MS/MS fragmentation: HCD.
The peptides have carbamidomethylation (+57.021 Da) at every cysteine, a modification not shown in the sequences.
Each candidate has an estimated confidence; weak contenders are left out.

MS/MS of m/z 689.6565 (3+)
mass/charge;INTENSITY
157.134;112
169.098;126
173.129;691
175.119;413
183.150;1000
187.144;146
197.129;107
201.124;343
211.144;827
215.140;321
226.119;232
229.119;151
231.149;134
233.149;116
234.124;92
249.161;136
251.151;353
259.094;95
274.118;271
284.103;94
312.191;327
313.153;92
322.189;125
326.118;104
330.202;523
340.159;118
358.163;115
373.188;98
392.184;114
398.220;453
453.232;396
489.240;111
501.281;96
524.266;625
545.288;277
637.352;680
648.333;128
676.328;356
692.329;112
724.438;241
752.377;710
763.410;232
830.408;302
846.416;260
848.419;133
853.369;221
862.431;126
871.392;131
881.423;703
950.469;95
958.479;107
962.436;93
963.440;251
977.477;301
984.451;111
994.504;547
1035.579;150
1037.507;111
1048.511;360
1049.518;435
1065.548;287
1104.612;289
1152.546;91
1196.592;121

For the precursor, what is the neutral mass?
2065.948 Da, from (m/z − 1.00728) × 3.

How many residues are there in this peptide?
A total of 19 residues.

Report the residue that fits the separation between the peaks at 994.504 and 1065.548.
Peak-to-peak difference 71.044; matches alanine (A), residue mass 71.037.

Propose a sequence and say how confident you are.
SIGEDGPSQMALEDLAMFR
Match probability: 99%

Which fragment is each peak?
752.377 -> y6, 881.423 -> y7, 173.129 -> a2, 637.352 -> y5, 524.266 -> y4, 994.504 -> y8, 1049.518 -> y9-NH3 iso1, 175.119 -> y1, 453.232 -> y3, 1048.511 -> y9-NH3, 201.124 -> b2, 977.477 -> y8-NH3, 1065.548 -> y9, 853.369 -> b9-H2O, 871.392 -> b9, 322.189 -> y2, 1196.592 -> y10, 358.163 -> internal-LED, 489.240 -> y8-NH3 2+, 313.153 -> internal-PSQ

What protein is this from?
Transketolase (TKT, P29401), residues 420 to 438.